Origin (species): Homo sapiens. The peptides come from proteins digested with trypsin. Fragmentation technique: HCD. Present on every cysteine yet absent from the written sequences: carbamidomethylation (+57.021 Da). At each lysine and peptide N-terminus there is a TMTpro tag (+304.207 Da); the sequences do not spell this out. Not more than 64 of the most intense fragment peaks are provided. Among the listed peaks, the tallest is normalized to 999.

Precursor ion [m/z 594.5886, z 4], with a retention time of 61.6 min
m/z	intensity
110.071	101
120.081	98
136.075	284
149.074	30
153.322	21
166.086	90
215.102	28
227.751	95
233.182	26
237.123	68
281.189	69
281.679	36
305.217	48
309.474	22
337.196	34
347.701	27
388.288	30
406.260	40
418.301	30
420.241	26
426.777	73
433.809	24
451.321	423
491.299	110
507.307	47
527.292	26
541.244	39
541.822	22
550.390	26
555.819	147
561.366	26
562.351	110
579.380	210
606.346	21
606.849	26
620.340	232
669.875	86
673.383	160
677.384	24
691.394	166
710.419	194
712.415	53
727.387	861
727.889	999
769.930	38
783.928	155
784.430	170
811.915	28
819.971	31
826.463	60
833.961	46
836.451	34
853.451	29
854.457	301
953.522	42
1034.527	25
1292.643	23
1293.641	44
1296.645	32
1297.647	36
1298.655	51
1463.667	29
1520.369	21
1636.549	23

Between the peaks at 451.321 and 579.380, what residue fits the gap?
Observed difference: 128.059. Matching residue: glutamine (Q). Residue mass: 128.059.

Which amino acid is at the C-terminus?
That is lysine (K).

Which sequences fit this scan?
DKEEEVDLVMQK
Conf.: high, 99%

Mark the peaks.
ion	m/z
internal VD	215.102
y2-NH3++	281.679
whole tag	305.217
b1	420.241
b2++	426.777
y1	451.321
b3++	491.299
b4++	555.819
y2-H2O	561.366
y2-NH3	562.351
y2	579.380
b5++	620.340
b6++	669.875
internal KEE-H2O	673.383
internal KEE	691.394
y3	710.419
b7++	727.387
b7++ isotope	727.889
b8++	783.928
b8++ isotope	784.430